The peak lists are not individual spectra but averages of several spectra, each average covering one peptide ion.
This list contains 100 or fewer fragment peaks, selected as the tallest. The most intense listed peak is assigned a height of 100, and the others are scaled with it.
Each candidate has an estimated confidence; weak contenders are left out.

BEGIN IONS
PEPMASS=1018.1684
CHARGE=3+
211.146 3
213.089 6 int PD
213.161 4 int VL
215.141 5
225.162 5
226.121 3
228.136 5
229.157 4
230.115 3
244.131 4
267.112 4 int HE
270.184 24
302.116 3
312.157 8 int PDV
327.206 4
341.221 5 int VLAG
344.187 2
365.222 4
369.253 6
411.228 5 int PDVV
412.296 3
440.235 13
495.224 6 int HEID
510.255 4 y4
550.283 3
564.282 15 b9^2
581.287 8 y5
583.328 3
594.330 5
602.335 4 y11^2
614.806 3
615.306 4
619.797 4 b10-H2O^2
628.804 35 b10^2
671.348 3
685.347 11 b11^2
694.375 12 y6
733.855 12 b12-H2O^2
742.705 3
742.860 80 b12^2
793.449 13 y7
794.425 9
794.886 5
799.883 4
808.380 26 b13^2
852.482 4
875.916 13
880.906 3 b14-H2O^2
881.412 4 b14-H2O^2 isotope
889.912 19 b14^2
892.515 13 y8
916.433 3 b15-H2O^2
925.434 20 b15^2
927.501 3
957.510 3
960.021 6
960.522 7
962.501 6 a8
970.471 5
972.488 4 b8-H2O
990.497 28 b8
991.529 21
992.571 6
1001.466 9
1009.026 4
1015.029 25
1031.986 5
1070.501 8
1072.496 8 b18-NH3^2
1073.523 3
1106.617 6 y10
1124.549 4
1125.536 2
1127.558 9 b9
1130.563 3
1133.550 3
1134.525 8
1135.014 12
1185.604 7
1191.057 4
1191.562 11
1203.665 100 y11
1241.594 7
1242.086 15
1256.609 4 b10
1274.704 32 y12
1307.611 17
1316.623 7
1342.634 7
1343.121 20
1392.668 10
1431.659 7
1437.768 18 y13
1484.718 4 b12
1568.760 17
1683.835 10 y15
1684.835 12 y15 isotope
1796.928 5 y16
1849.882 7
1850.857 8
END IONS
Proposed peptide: EAYDRELIHEIDMYAPDVVVLAGFMR
Posterior probability: 99%
Modified residues: none | Theoretical neutral mass: 3051.4834 Da | Matched intensity: 57% | Protein match: Phosphoribosylglycinamide formyltransferase (purN, P08179) | Taxon: Escherichia coli | Order taken from the database: E1-I8, D17-V18, G23-R26

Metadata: The biological material was derived from Escherichia coli. Peptides were fragmented with HCD.